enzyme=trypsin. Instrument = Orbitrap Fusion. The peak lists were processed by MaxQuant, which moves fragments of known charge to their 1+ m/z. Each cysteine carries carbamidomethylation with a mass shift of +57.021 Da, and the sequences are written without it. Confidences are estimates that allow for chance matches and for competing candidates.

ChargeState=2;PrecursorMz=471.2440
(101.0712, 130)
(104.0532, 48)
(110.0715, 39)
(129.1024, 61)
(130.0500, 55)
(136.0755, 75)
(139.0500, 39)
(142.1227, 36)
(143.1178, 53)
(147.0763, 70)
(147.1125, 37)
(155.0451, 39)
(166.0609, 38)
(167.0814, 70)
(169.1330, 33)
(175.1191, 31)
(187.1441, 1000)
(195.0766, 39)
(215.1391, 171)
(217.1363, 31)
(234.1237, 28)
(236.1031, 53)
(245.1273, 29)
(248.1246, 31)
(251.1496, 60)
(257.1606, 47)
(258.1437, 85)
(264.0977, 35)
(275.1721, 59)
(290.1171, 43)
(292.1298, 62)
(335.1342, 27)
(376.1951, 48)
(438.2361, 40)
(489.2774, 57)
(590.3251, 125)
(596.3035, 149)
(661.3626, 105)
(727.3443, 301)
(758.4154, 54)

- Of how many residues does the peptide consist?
  It contains 8 residues.

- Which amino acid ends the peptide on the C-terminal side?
  Lysine (K)

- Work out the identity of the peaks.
  147.1125 is y(1) +K; 275.1721 is y(2) +Q; 438.2361 is y(3) +Y; 596.3035 is y(5) +GT; 727.3443 is y(6) +M; 215.1391 is b(2) +TL; 129.1024 is y(1)-H2O; 257.1606 is y(2)-H2O; 258.1437 is y(2)-NH3; 187.1441 is a(2); 290.1171 is int MGT; 292.1298 is int YQ; 101.0712 is immonium Q; 104.0532 is immonium M; 136.0755 is immonium Y

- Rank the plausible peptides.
  TLMGTYQK
Confidence in the match: confident, 98%

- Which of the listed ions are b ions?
  b2.

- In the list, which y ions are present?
  y1, y2, y3, y5 and y6.

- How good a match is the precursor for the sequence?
  Error +4.9 ppm vs. calculated m/z 471.2417.

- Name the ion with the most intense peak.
  That's a(2) at m/z 187.1441, in other words the first 2 residues (TL), charge 1+, minus CO.